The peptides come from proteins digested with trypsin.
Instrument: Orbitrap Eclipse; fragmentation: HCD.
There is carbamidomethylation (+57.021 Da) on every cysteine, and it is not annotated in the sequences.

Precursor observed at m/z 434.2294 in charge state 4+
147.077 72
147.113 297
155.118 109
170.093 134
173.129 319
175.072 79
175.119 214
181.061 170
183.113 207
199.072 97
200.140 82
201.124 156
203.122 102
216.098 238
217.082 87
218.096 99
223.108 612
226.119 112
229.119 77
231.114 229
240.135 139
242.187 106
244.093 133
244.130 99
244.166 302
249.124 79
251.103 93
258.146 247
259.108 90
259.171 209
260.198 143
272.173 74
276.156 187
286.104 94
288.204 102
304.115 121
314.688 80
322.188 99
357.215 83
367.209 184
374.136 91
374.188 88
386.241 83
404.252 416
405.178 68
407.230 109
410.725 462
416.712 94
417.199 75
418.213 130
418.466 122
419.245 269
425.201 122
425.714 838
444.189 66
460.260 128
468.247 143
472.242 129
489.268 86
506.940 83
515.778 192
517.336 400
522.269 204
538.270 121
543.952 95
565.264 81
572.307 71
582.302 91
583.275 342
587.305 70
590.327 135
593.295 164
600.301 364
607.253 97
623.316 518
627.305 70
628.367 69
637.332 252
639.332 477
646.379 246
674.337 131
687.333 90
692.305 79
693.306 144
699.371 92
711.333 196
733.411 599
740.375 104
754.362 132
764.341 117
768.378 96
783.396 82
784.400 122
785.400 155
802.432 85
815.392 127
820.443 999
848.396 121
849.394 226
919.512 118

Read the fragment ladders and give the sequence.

The precursor at m/z 434.2294, charge 4+, has a neutral mass of 1732.888 Da.

The y-ion series, read from the C-terminus, with a start of 19.018 (water plus a proton):
y1 147.113: +128.095 = K
y2 276.156: +129.043 = E
y3 404.252: +128.096 = K
y4 517.336: +113.084 = L/I
y5 646.379: +129.043 = E
y6 733.411: +87.032 = S
y7 820.443: +87.032 = S
y8 919.512: +99.069 = V
Intact peptide (MH+) less the final y ion: 814.38 = a gap, left open

Beginning at a proton (1.007), read the b ions from the N-terminus:
b2 216.098: +215.091 = a gap that could be N + T, or Q + S
b(n) 572.307: +356.209 = a gap, left open
b(n) 687.333: +115.026 = D
b(n) 815.392: +128.059 = Q

Combined: (215.091 Da)(356.209 Da)DQVSSELKEK. These steps give only the mass of each gap. Any L could be I.

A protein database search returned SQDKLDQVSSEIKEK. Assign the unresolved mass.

215.091 Da is SQ, whose residues add up to 215.091.
356.209 Da is DKL, whose residues add up to 356.206.
The whole peptide comes to 1732.884 Da, against 1732.888 measured.

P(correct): 0.99
Labelled peaks:
147.113	y1
199.072	b2-NH3
216.098	b2
258.146	y2-H2O
259.171	y4^2
276.156	y2
286.104	int SSE-H2O
304.115	int SSE
314.688	y5-H2O^2
357.215	int DKL
367.209	y6^2
386.241	y3-H2O
404.252	y3
410.725	y7^2
417.199	int SSEI
460.260	y8^2
472.242	int DKLD
506.940	y13^3
515.778	y9-NH3^2
517.336	y4
572.307	b5
628.367	y5-H2O
646.379	y5
687.333	b6
733.411	y6
785.400	b14-H2O^2
802.432	y7-H2O
815.392	b7
820.443	y7
919.512	y8